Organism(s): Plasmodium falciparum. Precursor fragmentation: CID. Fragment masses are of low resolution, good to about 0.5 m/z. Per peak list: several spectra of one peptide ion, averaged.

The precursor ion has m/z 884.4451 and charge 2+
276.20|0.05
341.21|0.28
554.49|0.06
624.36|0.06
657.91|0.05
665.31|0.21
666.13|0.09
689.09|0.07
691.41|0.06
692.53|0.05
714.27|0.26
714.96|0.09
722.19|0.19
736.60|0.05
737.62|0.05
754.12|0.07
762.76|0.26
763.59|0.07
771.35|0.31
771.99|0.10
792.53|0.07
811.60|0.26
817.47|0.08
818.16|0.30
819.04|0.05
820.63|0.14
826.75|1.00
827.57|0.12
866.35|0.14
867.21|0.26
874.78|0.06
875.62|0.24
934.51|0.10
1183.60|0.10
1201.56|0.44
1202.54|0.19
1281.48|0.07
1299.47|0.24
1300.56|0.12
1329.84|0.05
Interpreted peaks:
y10-H3PO4	1201.56
y12²⁺	771.35
b3	341.21
y11²⁺	714.27
b13²⁺	811.60
precursor-H2O²⁺	875.62
y10	1299.47
y11-H3PO4²⁺	665.31
y9	1202.54
y12-H3PO4²⁺	722.19
y6	820.63
y10+i	1300.56
y7	934.51
b7-NH3	817.47
b12-H3PO4²⁺	689.09
y10-H2O	1281.48
y5	691.41
y4	554.49
y11-H3PO4	1329.84
b7-H3PO4	736.60
y2-H2O	276.20
Proposed peptide: NLIKPST[Phospho]NEHLFFK (possible, 55%) or NLIKPS[Phospho]TNEHLFFK (possible, 45%)
Same sequence; the site is what is uncertain.